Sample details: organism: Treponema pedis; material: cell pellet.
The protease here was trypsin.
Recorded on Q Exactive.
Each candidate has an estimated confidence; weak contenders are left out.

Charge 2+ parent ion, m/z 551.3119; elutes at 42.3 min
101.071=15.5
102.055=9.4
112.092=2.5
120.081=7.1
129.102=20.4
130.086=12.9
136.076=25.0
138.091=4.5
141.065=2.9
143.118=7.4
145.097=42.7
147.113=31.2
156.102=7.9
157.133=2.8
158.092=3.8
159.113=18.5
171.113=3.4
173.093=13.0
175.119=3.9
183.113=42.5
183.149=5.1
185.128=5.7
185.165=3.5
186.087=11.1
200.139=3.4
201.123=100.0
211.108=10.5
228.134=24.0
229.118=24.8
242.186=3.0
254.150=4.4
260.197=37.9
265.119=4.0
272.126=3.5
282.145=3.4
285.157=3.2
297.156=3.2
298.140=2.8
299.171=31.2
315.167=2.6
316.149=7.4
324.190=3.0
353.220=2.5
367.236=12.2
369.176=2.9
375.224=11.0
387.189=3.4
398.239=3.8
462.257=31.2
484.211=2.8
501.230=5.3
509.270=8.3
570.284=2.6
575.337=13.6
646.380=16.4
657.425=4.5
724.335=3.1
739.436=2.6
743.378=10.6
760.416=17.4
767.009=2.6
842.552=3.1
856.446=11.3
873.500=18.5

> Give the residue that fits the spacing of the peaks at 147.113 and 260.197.
A difference of 113.084 is observed; it matches leucine or isoleucine (L/I), residue mass 113.084.

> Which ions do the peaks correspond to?
102.06 is a1; 129.10 is y1-H2O; 130.09 is y1-NH3; 147.11 is y1; 157.13 is internal AI-CO; 158.09 is internal NA-CO; 185.13 is internal AI; 186.09 is internal NA; 200.14 is internal LN-CO; 201.12 is a2; 211.11 is b2-H2O; 228.13 is internal LN; 229.12 is b2; 242.19 is y2-H2O; 260.20 is y2; 298.14 is internal ISD-H2O; 299.17 is internal LNA; 316.15 is internal ISD; 324.19 is b3-H2O; 375.22 is y3; 387.19 is internal AISD; 398.24 is internal VLNA; 462.26 is y4; 509.27 is b5-H2O; 575.34 is y5; 646.38 is y6; 760.42 is y7; 873.50 is y8

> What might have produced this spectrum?
EVLNAISDIK
Match confidence: 0.99

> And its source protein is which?
Methyl-accepting chemotaxis protein (TPE_2149, S6A1F2, Treponema pedis), residues 572 to 581.

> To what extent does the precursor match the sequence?
Calculated m/z: 551.3111; error: +1.4 ppm.